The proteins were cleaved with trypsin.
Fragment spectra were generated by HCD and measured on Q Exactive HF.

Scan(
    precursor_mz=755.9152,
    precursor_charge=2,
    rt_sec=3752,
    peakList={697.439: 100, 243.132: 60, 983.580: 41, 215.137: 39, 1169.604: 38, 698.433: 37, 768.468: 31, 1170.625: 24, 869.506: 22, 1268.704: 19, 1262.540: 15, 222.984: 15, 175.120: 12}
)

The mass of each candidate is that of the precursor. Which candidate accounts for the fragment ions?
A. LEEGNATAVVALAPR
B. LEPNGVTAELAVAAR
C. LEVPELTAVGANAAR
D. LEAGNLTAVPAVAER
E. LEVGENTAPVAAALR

Pick E, LEVGENTAPVAAALR. Matches among the b and y ions: 3 for A, 3 for B, 4 for C, 3 for D and 8 for E.

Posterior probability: 99%
Annotation:
| m/z | ion |
|---|---|
| 175.12 | y1 |
| 697.44 | y7 |
| 768.47 | y8 |
| 869.51 | y9 |
| 983.58 | y10 |
| 1169.60 | y12 |
| 1268.70 | y13 |
| 243.13 | b2 |
| 215.14 | a2 |